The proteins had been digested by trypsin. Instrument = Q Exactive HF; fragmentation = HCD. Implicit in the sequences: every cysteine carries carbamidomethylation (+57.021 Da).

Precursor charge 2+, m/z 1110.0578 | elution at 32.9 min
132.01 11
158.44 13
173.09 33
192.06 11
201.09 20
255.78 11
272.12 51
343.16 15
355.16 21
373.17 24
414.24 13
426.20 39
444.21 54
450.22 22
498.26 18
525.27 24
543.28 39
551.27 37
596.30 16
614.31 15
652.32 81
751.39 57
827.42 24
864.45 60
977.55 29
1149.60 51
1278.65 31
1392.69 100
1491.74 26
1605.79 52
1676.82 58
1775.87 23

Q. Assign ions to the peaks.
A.
  450.22 y4
  551.27 y5
  652.32 y6
  751.39 y7
  864.45 y8
  977.55 y9
  1149.60 y11
  1278.65 y12
  1392.69 y13
  1491.74 y14
  1605.79 y15
  1676.82 y16
  1775.87 y17
  173.09 b2
  373.17 b4
  444.21 b5
  543.28 b6
  614.31 b7
  827.42 b9
  355.16 b4-H2O
  426.20 b5-H2O
  525.27 b6-H2O
  596.30 b7-H2O
  201.09 AE internal
  272.12 AAE internal
  343.16 VNE internal

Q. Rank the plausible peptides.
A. {"TAAEAVANVNEGDILVTTSTDK": "99%"}

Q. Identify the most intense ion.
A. At m/z 1392.69 the ion is y13, which denotes the last 13 residues (NEGDILVTTSTDK), charge 1+.

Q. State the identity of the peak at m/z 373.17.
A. m/z 373.17 = b4; the first 4 residues (TAAE), charge 1+.